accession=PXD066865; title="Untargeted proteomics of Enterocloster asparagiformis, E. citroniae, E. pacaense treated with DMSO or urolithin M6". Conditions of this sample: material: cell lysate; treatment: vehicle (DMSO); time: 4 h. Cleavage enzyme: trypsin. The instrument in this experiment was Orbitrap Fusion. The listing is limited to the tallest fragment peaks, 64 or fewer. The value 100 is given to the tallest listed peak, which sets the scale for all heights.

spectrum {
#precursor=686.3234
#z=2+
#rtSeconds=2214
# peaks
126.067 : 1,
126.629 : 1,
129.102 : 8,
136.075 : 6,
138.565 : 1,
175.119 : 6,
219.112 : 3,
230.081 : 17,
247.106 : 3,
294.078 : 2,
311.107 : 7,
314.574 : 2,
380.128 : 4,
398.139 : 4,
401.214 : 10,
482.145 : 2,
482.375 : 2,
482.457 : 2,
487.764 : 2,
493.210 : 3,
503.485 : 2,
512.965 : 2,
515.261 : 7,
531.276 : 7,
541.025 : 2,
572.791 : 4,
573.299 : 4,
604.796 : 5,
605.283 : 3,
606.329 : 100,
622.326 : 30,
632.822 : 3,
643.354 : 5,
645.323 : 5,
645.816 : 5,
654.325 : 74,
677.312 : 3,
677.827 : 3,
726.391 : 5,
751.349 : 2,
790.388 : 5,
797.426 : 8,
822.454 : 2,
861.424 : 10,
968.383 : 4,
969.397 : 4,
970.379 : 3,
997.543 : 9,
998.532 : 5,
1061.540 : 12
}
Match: YM[+15.9949]SLAM[+15.9949]KNPER
Est. probability: 99%
Theoretical neutral mass: 1370.6323 Da | Bonds covered: 9 of 10 | Observed mass: 1370.632 Da
Ion assignments: y1 175.119, y3 401.214, y4 515.261, y5 643.354, y6 790.388, y7 861.424, y8²⁺ 487.764, y9 1061.540, y9²⁺ 531.276, y10²⁺ 604.796, b2 311.107, b3 398.139, y6-CH4SO 726.391, y7-CH4SO 797.426, y9-CH4SO 997.543, y10-CH4SO²⁺ 572.791, b2-CH4SO 247.106, b3-H2O 380.128, b4-H2O 493.210, parent-CH4SO²⁺ 654.325, parent-H2O²⁺ 677.312, imm. Y 136.075